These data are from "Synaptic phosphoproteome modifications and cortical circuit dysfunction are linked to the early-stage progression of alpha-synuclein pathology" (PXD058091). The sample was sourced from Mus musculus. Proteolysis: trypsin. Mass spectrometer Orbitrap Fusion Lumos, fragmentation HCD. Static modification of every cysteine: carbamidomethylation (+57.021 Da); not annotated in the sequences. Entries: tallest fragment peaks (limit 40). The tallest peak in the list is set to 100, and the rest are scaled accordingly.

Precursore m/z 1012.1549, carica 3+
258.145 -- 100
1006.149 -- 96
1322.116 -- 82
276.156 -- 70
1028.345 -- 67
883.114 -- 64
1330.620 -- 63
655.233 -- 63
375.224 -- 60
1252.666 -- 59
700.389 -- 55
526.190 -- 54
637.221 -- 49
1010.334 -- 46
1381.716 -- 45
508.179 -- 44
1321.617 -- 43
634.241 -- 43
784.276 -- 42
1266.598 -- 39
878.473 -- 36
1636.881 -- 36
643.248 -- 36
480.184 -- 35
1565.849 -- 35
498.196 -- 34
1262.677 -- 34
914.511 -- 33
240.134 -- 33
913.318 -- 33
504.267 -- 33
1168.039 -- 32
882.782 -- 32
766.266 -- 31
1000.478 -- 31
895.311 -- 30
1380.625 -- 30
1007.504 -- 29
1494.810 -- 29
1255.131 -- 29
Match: ESGDHEEEDKEIAALEGERPLPVEVEK - high
Modified residues: none
Molecular formula: C128H204N34O51
Calculated monoisotopic mass: 3033.4415 Da
Mass error: +0.5 ppm
Intensity explained: 73%
Bonds covered: 13 of 26
Source protein: Hepatoma-derived growth factor (Hdgf, P51859)
Position in protein: 171-197
Species: Mus musculus
Neutral mass: 3033.443 Da
Order taken from the database: E1-H5, K10-E11, L15-L21, P22-V23, E26-K27
Peak annotations:
258.145 -- 100 (y2-18)
1006.149 -- 96 (precursor-18(3+))
1322.116 -- 82 (b24-17(2+))
276.156 -- 70 (y2)
1028.345 -- 67 (b9)
883.114 -- 64 (?)
1330.620 -- 63 (b24(2+))
655.233 -- 63 (b6)
375.224 -- 60 (y3)
1252.666 -- 59 (?)
700.389 -- 55 (y6)
526.190 -- 54 (b5)
637.221 -- 49 (b6-18)
1010.334 -- 46 (b9-18)
1381.716 -- 45 (?)
508.179 -- 44 (b5-18)
1321.617 -- 43 (b24-18(2+))
634.241 -- 43 (b11-18(2+))
784.276 -- 42 (b7)
1266.598 -- 39 (?)
878.473 -- 36 (?)
1636.881 -- 36 (y15)
643.248 -- 36 (b11(2+))
480.184 -- 35 (?)
1565.849 -- 35 (y14)
498.196 -- 34 (a5)
1262.677 -- 34 (?)
914.511 -- 33 (?)
240.134 -- 33 (?)
913.318 -- 33 (b8)
504.267 -- 33 (y4)
1168.039 -- 32 (b21(2+))
882.782 -- 32 (?)
766.266 -- 31 (b7-18)
1000.478 -- 31 (?)
895.311 -- 30 (b8-18)
1380.625 -- 30 (?)
1007.504 -- 29 (?)
1494.810 -- 29 (y13)
1255.131 -- 29 (y22(2+))